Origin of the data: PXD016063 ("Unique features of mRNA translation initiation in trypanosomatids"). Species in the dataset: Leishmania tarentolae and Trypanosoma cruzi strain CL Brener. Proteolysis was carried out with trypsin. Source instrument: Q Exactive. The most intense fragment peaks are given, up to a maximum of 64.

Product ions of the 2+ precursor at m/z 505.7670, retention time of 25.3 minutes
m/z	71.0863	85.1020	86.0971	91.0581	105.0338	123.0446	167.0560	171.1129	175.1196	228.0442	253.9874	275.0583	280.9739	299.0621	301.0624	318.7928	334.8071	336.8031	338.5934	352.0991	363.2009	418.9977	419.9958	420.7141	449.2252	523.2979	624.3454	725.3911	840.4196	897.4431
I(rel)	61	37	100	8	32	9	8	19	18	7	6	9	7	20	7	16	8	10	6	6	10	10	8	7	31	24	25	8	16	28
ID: IGDTTGYKR (0.99)
Mods: none
Molecular formula: C43H71N13O15
Precursor error: +0.2 ppm
Bonds covered: 6 of 8
Precursor neutral mass: 1009.519 Da
Order not fixed by the main ion series: G6-K8
Peak annotations:
y1	175.1196
y4	523.2979
y5	624.3454
y6	725.3911
y6^2	363.2009
y7	840.4196
y7^2	420.7141
y8	897.4431
y8^2	449.2252
b2	171.1129
immonium L/I	86.0971